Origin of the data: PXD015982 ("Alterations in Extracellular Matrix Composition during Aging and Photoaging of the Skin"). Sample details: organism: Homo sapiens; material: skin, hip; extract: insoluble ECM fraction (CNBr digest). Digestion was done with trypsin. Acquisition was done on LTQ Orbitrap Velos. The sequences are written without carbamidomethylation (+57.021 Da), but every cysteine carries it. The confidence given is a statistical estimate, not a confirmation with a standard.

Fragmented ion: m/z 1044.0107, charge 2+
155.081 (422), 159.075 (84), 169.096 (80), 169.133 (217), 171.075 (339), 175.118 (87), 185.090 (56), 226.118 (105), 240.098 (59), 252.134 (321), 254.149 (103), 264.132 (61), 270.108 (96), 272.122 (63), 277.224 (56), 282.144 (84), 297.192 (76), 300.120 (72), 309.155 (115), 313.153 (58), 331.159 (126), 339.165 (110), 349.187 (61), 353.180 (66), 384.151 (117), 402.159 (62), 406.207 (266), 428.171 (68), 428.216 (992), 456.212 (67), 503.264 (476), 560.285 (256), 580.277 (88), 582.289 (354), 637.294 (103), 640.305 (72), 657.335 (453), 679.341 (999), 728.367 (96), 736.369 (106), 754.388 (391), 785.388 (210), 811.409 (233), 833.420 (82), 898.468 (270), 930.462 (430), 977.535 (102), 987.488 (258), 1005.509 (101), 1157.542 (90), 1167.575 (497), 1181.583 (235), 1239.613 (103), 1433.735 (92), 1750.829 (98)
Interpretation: TGDAGPVGPPGPPGPPGPPGPPSAG [high]
PTMs: none; Elemental formula: C93H139N25O30; Calculated mass: 2086.0120 Da; Matched intensity: 51%; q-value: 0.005; Measured neutral mass: 2086.007 Da; Specificity: one end was not made by the enzyme
Explained peaks:
155.081 422 ?
159.075 84 b2
169.096 80 ?
169.133 217 ?
171.075 339 ?
175.118 87 ?
185.090 56 ?
226.118 105 internal AGP
240.098 59 ?
252.134 321 internal GPP
254.149 103 internal GPV
264.132 61 internal PPS-18
270.108 96 ?
272.122 63 ?
277.224 56 ?
282.144 84 internal PPS
297.192 76 ?
300.120 72 ?
309.155 115 internal GPPG
313.153 58 y4-18
331.159 126 y4
339.165 110 internal GPPS
349.187 61 internal PPGP
353.180 66 internal PPSA
384.151 117 b5-18
402.159 62 b5
406.207 266 internal PGPPG
428.171 68 ?
428.216 992 y5
456.212 67 ?
503.264 476 ?
560.285 256 ?
580.277 88 b7-18
582.289 354 y7
637.294 103 b8-18
640.305 72 ?
657.335 453 ?
679.341 999 y8
728.367 96 ?
736.369 106 y9
754.388 391 ?
785.388 210 ?
811.409 233 ?
833.420 82 y10
898.468 270 ?
930.462 430 y11
977.535 102 ?
987.488 258 y12
1005.509 101 ?
1157.542 90 b14
1167.575 497 ?
1181.583 235 y14
1239.613 103 ?
1433.735 92 ?
1750.829 98 ?